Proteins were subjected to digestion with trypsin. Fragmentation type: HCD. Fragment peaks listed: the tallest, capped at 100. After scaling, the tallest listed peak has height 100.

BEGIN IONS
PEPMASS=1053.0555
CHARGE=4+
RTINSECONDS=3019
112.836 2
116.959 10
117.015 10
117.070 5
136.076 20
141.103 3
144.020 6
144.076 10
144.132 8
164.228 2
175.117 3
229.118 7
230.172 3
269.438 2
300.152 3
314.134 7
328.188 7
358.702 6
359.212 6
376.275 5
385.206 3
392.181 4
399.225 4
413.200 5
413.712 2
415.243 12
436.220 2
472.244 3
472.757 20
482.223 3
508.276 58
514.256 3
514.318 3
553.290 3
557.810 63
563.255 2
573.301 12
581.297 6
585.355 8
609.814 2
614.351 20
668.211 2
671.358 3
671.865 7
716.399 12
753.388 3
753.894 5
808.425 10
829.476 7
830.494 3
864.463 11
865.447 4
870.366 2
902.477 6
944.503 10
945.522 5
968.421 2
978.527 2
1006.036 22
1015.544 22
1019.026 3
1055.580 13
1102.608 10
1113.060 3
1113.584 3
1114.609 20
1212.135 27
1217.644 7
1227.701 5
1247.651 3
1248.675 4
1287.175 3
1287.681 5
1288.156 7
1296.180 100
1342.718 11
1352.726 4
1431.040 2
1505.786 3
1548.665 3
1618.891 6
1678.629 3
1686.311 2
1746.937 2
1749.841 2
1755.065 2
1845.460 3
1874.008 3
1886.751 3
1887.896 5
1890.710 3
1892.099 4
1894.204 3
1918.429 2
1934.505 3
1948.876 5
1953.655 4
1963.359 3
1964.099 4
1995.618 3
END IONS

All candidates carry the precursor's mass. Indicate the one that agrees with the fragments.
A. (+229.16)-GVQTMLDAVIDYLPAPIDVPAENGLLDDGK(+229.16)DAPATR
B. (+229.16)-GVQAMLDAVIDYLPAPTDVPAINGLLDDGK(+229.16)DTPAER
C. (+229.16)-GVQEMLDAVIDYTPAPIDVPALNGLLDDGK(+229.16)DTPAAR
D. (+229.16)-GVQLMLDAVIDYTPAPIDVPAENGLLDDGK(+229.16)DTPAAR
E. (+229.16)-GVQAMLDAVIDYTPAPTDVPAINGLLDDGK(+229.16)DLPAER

Candidate B. Looking at matched b and y ions, we get 3 for A, 25 for B, 2 for C, 3 for D and 13 for E.

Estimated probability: 0.90
Interpreted peaks:
136.08 imm. Y
175.12 y1
229.12 int(LD)
230.17 cleaved tag
314.13 int(PTD)
328.19 int(VID)
392.18 int(IDY)
399.23 int(LDAV)
413.20 int(PTDV)
472.24 y4
482.22 int(PAPTD)
514.32 b3
573.30 y5
581.30 int(PAPTDV)
585.36 b4
716.40 b5
808.43 y13(2+)
829.48 b6
864.46 y23(3+)
865.45 y14(2+)
944.50 b7
1006.04 y17(2+)
1015.54 b8
1055.58 y18(2+)
1102.61 y8
1114.61 b9
1212.14 y21(2+)
1217.64 y9
1227.70 b10
1247.65 y22(2+)
1287.18 y23-H2O(2+)
1287.68 y23-NH3(2+)
1296.18 y23(2+)
1342.72 b11
1352.73 y24(2+)
1505.79 b12
1618.89 b13